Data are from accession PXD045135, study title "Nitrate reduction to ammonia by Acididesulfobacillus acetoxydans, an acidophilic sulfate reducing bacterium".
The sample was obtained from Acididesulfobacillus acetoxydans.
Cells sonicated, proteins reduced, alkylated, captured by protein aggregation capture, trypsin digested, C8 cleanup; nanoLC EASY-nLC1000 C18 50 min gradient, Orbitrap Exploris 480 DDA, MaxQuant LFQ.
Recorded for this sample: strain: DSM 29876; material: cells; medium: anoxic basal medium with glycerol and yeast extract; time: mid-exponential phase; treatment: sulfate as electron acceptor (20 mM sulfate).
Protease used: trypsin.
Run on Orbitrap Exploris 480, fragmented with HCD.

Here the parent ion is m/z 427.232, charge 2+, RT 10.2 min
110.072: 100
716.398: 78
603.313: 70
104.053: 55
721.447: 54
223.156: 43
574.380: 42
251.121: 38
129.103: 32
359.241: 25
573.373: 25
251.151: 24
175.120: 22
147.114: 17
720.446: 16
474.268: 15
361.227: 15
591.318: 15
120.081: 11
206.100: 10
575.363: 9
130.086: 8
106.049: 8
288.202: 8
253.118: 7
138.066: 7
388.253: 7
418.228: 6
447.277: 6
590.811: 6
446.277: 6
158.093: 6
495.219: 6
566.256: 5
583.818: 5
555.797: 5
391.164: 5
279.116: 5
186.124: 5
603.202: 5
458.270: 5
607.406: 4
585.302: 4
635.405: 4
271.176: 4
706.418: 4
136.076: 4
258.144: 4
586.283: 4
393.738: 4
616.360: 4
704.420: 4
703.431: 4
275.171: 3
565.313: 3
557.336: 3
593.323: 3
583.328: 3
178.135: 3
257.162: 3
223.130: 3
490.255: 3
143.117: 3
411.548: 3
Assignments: 110.072 is immonium H | 158.093 is y1-NH3 | 175.120 is y1 | 223.156 is a2 | 251.151 is b2 | 271.176 is y2-NH3 | 288.202 is y2 | 359.241 is y3 | 418.228 is parent-H2O^2+ | 474.268 is y4 | 495.219 is b4 | 566.256 is b5 | 585.302 is y5-H2O | 586.283 is y5-NH3 | 603.313 is y5 | 716.398 is y6
Candidate sequences:
1. HLEDALR: 99%
Chemical formula: C36H60N12O12 | Bond coverage: 6 of 6 | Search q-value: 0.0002 | Residues whose order the peaks leave open: none